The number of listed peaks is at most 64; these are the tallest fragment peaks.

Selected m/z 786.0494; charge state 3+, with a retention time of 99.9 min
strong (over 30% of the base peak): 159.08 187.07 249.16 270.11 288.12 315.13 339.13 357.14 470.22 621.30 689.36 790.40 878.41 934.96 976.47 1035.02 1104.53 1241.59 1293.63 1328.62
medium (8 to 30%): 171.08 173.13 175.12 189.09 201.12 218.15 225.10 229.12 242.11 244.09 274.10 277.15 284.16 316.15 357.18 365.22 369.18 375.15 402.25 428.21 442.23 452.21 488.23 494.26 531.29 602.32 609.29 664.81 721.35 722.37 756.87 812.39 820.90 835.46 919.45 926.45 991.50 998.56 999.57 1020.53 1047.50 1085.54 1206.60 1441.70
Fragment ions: a2 159.08, int TS-H2O 171.08, int SL-CO 173.13, y1 175.12, b2 187.07, int TS 189.09, int SL 201.12, int SH 225.10, int LD 229.12, int DQ 244.09, b3-H2O 270.11, b3 288.12, int DQA 315.13, b4-H2O 357.14, int LDQ 357.18, b4 375.15, y3 402.25, int LDQA 428.21, b5-H2O 470.22, b5 488.23, y4 531.29, y5 602.32, y12²⁺ 621.30, y13²⁺ 664.81, y6 689.36, y14²⁺ 721.35, y15²⁺ 756.87, y7 790.40, y16-NH3²⁺ 812.39, y16²⁺ 820.90, y17²⁺ 878.41, y8 919.45, y18-NH3²⁺ 926.45, y18²⁺ 934.96, y9 976.47, y19²⁺ 991.50, y20²⁺ 1035.02, y10 1047.50, y21²⁺ 1085.54, y11 1104.53, y12 1241.59, y13 1328.62, y14 1441.70
Best match: DATSLLDQAISHGAGETSAEQVR
Chance of being right: 99%
PTMs: none; Monoisotopic mass: 2355.1302 Da; Precursor error: -1.6 ppm; Cleavages seen: 20 of 22; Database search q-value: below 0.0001; Order taken from the database: D1-A2, Q21-V22
Likely co-fragmented peptide: IYSGEGQLIDEFAK [z=2] - y2 218.15, b2 277.15, y3 365.22, y4 494.26, y5 609.29, y6 722.37, y7 835.46, y9 1020.53, y11 1206.60, y12 1293.63

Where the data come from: Species listed for the study: Alteromonas macleodii and Ruegeria pomeroyi DSS-3. Conditions of this sample: strain: DSS-3; material: cells; medium: glucose + acetate. The sample was digested using trypsin. Mass spectrometer: Orbitrap Fusion.